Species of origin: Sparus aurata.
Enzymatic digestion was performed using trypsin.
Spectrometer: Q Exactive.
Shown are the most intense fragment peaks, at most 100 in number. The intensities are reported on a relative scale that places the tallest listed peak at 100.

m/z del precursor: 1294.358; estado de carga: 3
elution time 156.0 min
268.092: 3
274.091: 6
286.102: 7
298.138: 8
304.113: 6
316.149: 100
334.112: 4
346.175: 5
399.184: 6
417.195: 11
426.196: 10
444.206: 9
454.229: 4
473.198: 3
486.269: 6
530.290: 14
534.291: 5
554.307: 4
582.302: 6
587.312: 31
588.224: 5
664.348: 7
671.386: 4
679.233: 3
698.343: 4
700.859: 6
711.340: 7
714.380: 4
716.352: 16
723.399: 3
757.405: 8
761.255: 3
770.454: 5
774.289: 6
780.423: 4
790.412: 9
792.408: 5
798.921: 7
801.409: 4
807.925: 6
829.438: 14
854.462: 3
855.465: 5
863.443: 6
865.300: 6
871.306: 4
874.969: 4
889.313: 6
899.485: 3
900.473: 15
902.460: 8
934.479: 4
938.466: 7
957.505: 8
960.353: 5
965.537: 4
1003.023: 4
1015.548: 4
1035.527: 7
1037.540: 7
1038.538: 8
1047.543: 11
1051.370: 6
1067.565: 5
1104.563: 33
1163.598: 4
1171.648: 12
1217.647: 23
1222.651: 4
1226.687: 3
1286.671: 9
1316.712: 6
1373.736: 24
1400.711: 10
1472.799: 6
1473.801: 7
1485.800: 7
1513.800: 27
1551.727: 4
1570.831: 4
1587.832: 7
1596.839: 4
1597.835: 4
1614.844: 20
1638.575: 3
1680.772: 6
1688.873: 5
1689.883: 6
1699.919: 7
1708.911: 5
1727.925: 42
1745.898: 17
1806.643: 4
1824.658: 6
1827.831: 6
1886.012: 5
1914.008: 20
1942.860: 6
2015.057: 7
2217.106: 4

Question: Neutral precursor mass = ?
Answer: Subtract 1.00728 from the m/z and multiply the result by 3: 3880.052 Da.

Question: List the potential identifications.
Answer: AWGPGLEGGIVGKPAAFVVESIGTDVGVLGFAIEGPSQAK [confident, 99%]

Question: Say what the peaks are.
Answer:
316.149,internal VES
1104.563,y11
587.312,y6
1373.736,y14
1217.647,y12
1745.898,y18
716.352,y7
900.473,y9
829.438,y8
530.290,y5
1047.543,y10
1038.538,b11 iso1
298.138,internal VES-H2O
1037.540,b11
1587.832,y16
938.466,b10
1473.801,y15 iso1
711.340,b7
1472.799,y15
1316.712,y13
1689.883,y17 iso1
486.269,internal PAAFV
582.302,b6
1688.873,y17
554.307,a6
1003.023,b21-H2O++
1222.651,b13
454.229,internal PGLEG
698.343,y7-H2O
854.462,b18++
Probable second peptide in the scan: LSYVALDFEQEMQTAAQSSTLEK/2 at m/z 1295.13, with b5 534.291, y6 664.348, y7 792.408, y8 863.443, y9 934.479, y10 1035.527, y14 1551.727, y15 1680.772, y16 1827.831, y17 1942.860